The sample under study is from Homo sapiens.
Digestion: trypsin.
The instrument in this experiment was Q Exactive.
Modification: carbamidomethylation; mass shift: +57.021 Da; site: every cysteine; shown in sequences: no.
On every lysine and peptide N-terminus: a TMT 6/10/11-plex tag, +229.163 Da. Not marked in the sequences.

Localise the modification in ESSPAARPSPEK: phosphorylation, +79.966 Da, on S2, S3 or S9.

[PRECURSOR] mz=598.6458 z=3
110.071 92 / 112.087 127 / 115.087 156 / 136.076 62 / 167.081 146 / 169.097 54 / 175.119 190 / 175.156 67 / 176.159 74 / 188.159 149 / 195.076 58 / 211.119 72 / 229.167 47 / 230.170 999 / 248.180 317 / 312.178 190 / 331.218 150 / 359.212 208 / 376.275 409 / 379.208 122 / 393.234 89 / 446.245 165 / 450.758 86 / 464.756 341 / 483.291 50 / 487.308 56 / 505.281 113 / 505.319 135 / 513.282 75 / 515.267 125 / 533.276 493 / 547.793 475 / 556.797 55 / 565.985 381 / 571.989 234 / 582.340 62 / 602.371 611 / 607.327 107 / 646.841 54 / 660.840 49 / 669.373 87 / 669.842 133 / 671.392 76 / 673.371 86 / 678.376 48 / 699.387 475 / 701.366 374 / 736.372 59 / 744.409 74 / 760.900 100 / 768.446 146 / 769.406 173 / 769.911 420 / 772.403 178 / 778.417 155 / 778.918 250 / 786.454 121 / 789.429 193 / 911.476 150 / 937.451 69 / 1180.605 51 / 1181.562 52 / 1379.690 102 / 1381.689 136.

Modification site S9, peptide ESSPAARPS[Phospho]PEK. The signal assigned to b7++ at 464.756, b3 at 533.276 and b5 at 701.366 is compatible with S9 and not with S3. It is S9, and not S2, that fits b7++ at 464.756, b3 at 533.276 and b5 at 701.366.

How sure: 99%
Interpreted peaks:
intact tag 230.170
y3 602.371
b3 533.276
b9-H3PO4++ 547.793
y1 376.275
precursor-H3PO4+++ 565.985
b5 701.366
b7++ 464.756
b1 359.212
b6 772.403
b2 446.245
a1 331.218
b7-NH3 911.476
y5-H3PO4 768.446
y2 505.319
immonium R-NH3 112.087
b3-H2O 515.267
a3 505.281
y11-H3PO4++ 669.373
a5 673.371
y4-H3PO4 671.392
b8++ 513.282
a6 744.409
y9-H3PO4++ 582.340
y2-H2O 487.308
int. PA 169.097
b11-H3PO4++ 660.840